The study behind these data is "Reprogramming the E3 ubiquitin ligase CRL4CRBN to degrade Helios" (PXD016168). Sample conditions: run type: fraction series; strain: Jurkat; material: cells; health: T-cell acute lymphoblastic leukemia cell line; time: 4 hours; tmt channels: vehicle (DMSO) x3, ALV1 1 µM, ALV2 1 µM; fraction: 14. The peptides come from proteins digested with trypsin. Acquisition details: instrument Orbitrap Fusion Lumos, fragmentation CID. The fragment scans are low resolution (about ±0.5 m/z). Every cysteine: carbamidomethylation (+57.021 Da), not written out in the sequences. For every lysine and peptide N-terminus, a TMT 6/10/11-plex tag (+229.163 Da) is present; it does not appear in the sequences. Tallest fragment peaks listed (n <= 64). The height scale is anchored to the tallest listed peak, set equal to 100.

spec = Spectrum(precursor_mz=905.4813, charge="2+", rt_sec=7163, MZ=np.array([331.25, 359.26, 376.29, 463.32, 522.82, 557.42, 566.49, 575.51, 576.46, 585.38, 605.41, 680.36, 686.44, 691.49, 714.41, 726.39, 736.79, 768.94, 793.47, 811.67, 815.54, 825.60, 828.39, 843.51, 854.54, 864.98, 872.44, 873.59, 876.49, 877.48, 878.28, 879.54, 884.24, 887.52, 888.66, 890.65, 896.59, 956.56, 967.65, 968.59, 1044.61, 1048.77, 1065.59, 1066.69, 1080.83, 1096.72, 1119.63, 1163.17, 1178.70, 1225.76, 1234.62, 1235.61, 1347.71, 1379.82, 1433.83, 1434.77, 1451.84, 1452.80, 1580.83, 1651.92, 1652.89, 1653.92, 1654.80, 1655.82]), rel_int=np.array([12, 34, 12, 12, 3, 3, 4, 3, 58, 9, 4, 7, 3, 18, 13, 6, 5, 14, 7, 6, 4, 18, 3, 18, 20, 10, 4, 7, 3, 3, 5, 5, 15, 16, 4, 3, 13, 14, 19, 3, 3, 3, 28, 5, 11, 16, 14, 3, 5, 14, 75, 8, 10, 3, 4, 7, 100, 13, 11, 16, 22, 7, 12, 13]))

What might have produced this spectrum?
EPEEELYDLSK, 0.99

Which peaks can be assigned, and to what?
331.25: a1 | 359.26: b1 | 376.29: y1 | 463.32: y2 | 557.42: a3 | 576.46: y3 | 585.38: b3 | 686.44: a4 | 691.49: y4 | 714.41: b4 | 726.39: y10^2 | 815.54: a5 | 825.60: b5-18 | 843.51: b5 | 854.54: y5 | 896.59: precursor-18^2 | 956.56: b6 | 967.65: y6 | 968.59: y6 M+1 | 1096.72: y7 | 1119.63: b7 | 1225.76: y8 | 1234.62: b8 | 1235.61: b8 M+1 | 1347.71: b9 | 1433.83: y10-18 | 1451.84: y10 | 1452.80: y10 M+1

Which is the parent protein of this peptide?
Fermitin family homolog 3 (FERMT3, Q86UX7), residues 156 to 166.